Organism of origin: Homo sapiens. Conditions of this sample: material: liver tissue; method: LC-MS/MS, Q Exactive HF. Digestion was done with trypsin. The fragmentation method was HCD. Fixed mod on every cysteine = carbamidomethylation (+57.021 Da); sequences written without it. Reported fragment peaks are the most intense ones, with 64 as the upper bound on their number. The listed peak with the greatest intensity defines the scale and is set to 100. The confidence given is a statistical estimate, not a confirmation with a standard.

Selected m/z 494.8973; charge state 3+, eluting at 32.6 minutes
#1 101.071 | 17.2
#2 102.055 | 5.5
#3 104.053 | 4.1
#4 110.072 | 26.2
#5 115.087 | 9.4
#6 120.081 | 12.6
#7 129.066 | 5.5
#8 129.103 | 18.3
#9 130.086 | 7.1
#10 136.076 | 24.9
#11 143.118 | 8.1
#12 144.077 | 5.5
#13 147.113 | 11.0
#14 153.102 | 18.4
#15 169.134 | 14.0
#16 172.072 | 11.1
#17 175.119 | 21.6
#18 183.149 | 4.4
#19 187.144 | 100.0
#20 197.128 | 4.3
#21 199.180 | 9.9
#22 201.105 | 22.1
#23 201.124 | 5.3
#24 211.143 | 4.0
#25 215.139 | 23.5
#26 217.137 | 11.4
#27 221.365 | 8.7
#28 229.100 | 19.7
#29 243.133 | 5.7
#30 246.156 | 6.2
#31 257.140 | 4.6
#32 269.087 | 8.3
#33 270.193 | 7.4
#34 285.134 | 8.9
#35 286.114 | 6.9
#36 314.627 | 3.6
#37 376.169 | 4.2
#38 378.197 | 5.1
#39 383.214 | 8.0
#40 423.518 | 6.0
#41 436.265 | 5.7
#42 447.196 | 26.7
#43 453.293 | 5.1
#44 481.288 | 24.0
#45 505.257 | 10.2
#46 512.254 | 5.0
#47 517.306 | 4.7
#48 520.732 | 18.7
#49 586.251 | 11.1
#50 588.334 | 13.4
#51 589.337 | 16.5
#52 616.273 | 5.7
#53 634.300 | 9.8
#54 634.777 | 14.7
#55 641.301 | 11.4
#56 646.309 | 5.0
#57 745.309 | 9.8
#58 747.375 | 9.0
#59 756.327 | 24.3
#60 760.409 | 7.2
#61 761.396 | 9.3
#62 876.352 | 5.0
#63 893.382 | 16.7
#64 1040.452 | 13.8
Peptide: TLPMFHDEEHAR
Probability correct: 99%
Modified residues: none
Theoretical neutral mass: 1481.6721 Da
Error: -1.4 ppm
Matched intensity: 55%
Bond coverage: 10 of 11
Protein: 60 kDa lysophospholipase (ASPG, Q86U10)
Location: 41-52
Neutral mass: 1481.670 Da
Residues whose order the peaks leave open: T1-L2
Explained peaks: 102.055 [Imm-E]; 104.053 [Imm-M]; 110.072 [Imm-H]; 120.081 [Imm-F]; 175.119 [y1+]; 183.149 [int. LP-CO]; 187.144 [a2+]; 197.128 [b2-H2O+]; 201.105 [int. PM-CO]; 211.143 [int. LP]; 215.139 [b2+]; 229.100 [int. PM]; 246.156 [y2+]; 257.140 [int. FH-CO]; 285.134 [int. FH]; 376.169 [int. PMF]; 383.214 [y3+]; 423.518 [y10+++]; 447.196 [y7++]; 512.254 [y4+]; 520.732 [y8++]; 586.251 [y9++]; 634.777 [y10++]; 641.301 [y5+]; 756.327 [y6+]; 876.352 [y7-NH3+]; 893.382 [y7+]; 1040.452 [y8+]